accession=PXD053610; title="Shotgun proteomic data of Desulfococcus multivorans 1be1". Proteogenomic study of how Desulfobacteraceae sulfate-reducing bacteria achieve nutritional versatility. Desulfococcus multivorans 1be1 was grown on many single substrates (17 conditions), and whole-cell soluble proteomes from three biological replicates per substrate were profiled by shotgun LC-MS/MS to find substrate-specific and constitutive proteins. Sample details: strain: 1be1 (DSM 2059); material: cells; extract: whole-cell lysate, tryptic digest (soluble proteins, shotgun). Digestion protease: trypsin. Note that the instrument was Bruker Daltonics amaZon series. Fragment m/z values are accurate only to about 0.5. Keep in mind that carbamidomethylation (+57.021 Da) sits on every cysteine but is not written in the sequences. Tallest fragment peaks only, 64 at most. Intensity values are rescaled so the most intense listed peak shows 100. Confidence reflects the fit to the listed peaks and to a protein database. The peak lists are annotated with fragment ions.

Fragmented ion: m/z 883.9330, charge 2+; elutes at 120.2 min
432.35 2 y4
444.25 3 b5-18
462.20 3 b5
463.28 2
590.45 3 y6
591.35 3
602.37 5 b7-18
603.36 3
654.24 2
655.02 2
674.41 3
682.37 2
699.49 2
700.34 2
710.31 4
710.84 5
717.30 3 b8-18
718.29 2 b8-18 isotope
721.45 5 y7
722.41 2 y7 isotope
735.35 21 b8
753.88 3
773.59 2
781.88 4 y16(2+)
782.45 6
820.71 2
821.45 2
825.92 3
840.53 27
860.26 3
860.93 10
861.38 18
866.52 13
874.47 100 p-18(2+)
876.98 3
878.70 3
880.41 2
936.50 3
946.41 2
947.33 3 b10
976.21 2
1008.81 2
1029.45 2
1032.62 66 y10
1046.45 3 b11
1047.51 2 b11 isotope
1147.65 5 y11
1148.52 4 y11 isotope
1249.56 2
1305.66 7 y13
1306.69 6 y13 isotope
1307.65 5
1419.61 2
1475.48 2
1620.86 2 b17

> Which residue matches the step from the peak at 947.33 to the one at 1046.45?
It works out to 99.12, which fits valine (V) (residue mass 99.07).

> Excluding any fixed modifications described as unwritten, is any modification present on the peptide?
No reportable modification.

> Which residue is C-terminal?
Lysine [K].

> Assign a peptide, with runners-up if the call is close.
1) GFGSIGTDPDVMGTTLAK	confident, 99%

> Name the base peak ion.
Ion: p-18(2+). m/z: 874.47. Corresponds to the whole peptide after loss of water.